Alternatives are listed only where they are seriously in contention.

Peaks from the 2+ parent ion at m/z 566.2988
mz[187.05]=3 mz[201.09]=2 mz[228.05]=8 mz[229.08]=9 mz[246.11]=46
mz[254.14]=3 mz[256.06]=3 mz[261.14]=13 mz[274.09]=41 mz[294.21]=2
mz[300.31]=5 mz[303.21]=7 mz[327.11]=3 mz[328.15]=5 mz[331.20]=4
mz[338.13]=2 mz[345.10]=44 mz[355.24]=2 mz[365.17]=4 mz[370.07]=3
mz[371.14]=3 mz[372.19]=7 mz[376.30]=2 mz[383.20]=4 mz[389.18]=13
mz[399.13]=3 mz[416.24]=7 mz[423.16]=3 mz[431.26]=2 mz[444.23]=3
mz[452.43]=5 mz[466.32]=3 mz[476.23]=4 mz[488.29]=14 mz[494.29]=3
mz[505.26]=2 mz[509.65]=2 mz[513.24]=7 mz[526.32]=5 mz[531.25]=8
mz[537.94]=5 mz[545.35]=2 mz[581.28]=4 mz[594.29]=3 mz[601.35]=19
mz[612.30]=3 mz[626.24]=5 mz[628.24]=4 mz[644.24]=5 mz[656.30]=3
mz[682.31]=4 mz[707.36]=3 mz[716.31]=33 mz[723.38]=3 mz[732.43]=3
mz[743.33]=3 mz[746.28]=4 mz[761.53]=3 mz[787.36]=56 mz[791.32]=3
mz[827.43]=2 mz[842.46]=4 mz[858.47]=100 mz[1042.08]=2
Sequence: C(+57.02)LAADIVQGGK
P(correct): 99%
Other candidates: n/a
Formula: C47H82N14O16S
Monoisotopic mass: 1130.5754 Da
Error: +6.8 ppm
Explained intensity: 74%
Cleavages seen: 7 of 10
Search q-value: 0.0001
Precursor neutral mass: 1130.583 Da
Fragment ions:
mz,ion
187.05,y2-NH3
246.11,a2
256.06,b2-H2O
261.14,y3
274.09,b2
327.11,b3-H2O
345.10,b3
371.14,y4-H2O
372.19,y4-NH3
389.18,y4
416.24,b4
488.29,y5
513.24,b5-H2O
531.25,b5
601.35,y6
626.24,b6-H2O
644.24,b6
716.31,y7
743.33,b7
787.36,y8
858.47,y9

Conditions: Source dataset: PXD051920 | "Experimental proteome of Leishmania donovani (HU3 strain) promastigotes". This sample is of Leishmania donovani origin. The sample: strain: HU3; material: promastigote cells; time: mid-logarithmic growth phase; medium: RPMI with 10% fetal bovine serum and hemin. For digestion, trypsin was used. Data acquired on LTQ Orbitrap Velos. Fragment tolerance: 0.5 m/z.